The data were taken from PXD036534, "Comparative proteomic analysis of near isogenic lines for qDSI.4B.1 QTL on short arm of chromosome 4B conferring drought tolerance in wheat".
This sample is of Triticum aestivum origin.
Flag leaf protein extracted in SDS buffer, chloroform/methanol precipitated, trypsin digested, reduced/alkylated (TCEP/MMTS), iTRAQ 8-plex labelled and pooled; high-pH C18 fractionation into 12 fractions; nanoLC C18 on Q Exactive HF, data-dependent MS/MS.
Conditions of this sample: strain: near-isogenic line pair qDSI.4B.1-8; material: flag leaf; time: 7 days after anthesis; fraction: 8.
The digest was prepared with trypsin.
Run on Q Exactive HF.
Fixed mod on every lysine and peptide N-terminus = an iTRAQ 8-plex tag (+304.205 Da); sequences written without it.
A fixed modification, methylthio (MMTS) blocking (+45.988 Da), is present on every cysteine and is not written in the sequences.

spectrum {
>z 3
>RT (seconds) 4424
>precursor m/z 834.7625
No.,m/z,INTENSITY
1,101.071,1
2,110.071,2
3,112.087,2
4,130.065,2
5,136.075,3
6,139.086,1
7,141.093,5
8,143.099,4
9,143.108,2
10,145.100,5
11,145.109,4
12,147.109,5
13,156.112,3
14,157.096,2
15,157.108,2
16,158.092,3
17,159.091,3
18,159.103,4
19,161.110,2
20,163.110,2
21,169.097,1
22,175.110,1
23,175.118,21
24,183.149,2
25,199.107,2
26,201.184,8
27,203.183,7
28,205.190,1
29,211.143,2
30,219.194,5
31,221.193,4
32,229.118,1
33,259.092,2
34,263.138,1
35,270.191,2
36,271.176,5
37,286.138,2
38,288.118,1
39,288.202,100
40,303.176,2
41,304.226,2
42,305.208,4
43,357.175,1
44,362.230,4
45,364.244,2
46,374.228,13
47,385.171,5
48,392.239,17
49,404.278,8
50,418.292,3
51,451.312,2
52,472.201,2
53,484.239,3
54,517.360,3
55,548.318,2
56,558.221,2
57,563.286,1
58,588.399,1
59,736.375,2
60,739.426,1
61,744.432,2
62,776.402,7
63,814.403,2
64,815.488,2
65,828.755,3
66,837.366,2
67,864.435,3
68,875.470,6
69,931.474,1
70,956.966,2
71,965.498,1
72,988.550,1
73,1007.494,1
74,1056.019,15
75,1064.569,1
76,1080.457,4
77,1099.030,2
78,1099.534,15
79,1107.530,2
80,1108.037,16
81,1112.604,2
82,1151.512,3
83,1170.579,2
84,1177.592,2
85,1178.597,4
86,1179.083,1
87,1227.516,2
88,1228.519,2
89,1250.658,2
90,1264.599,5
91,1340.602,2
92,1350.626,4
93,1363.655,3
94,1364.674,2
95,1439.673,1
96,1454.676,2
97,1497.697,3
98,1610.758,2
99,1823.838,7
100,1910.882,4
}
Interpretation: SPTGEVIFGGETMRFWDLR [secure, 99%]
PTMs: only the fixed ones; Elemental formula: C106[13C]7H172N29[15N]O32S; Calculated monoisotopic mass: 2501.2680 Da; Precursor mass error: -0.9 ppm; Share of listed intensity explained: 57%; Bonds covered: 9 of 18; Observed mass: 2501.266 Da; Order not fixed by the main ion series: G4-E5, F8-R14, F15-D17
Annotation:
112.087 immonium R-NH3
157.108 y1-H2O
158.092 y1-NH3
159.091 immonium W
175.118 y1
199.107 int(PT)
229.118 int(EV)
270.191 y2-H2O
271.176 y2-NH3
286.138 int(GEV)
288.118 int(TGE)
288.202 y2
364.244 a1
385.171 int(PTGE)
392.239 b1
484.239 int(PTGEV)
736.375 y5
776.402 b5
814.403 y13^2
828.755 parent-H2O^3
875.470 b6
956.966 y16^2
988.550 b7
1007.494 y17^2
1056.019 y18^2
1099.030 b17-H2O^2
1099.534 b17-NH3^2
1107.530 y8-NH3
1108.037 b17^2
1350.626 y11-NH3
1497.697 y12-NH3
1610.758 y13-NH3